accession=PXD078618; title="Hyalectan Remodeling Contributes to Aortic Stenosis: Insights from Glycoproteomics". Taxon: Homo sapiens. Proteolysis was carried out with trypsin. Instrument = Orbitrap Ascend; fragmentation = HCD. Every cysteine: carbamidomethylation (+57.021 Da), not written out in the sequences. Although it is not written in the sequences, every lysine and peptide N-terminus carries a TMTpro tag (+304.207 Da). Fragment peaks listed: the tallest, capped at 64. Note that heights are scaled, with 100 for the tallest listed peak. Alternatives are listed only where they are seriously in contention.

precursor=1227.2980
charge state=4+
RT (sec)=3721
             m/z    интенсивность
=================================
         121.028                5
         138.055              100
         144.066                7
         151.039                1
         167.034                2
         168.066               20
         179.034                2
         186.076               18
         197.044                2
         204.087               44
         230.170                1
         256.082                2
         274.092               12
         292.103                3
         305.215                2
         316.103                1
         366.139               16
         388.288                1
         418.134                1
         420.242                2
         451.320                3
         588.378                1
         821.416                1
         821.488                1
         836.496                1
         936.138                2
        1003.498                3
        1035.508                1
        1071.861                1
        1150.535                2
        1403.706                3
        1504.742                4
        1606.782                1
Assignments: no ion series assigned
Proposed sequence: none found
Precursor neutral mass: 4905.163 Da